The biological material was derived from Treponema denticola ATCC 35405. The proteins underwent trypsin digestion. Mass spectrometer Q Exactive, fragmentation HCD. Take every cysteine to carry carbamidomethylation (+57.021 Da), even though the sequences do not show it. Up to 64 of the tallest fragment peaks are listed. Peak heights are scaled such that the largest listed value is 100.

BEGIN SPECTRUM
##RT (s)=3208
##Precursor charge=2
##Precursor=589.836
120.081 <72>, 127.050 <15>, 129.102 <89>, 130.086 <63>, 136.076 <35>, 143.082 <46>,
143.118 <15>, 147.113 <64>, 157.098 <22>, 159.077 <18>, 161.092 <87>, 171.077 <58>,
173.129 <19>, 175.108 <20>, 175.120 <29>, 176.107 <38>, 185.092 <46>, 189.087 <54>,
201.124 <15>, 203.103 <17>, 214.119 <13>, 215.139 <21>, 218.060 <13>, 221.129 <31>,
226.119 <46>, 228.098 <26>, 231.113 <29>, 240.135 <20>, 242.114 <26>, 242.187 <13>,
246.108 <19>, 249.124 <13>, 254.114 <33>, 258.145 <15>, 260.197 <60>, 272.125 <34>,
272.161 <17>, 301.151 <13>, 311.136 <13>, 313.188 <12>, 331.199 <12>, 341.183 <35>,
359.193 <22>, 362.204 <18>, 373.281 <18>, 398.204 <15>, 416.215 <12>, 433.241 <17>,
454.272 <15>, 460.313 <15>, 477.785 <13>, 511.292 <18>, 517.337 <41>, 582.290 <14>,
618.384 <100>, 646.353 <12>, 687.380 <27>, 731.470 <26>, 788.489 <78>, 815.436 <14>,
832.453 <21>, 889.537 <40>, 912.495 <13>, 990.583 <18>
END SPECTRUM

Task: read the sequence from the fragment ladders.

The 2+ precursor ion, m/z 589.836, has neutral mass 1177.657 Da.

Start at 19.018 (water plus a proton) and follow the y series from the C-terminus:
y1 147.113: +128.095 = K
y2 260.197: +113.084 = L/I
y3 373.281: +113.084 = L/I
y4 460.313: +87.032 = S
y5 517.337: +57.024 = G
y6 618.384: +101.047 = T
y7 731.470: +113.086 = L/I
y8 788.489: +57.019 = G
y9 889.537: +101.048 = T
y10 990.583: +101.046 = T
Step from the last y ion to MH+: 188.08 = possibly G + M, or S + T (order not shown)

What the steps support is [188.08 Da]TTGLTGSLLK; they leave the rest open. I and L are not distinguished.

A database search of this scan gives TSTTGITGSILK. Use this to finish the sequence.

188.08: TS, 188.080 by calculation
The whole peptide comes to 1177.655 Da, against 1177.657 measured.

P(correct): 0.99
Ions assigned:
147.11: y1
260.20: y2
373.28: y3
460.31: y4
517.34: y5
618.38: y6
731.47: y7
788.49: y8
889.54: y9
990.58: y10
189.09: b2
129.10: y1-H2O
130.09: y1-NH3
242.19: y2-H2O
171.08: b2-H2O
272.13: b3-H2O
161.09: a2
228.10: TGS-H2O internal
240.14: GSI-H2O internal
246.11: TGS internal
258.15: GSI internal
272.16: TGI internal
359.19: ITGS internal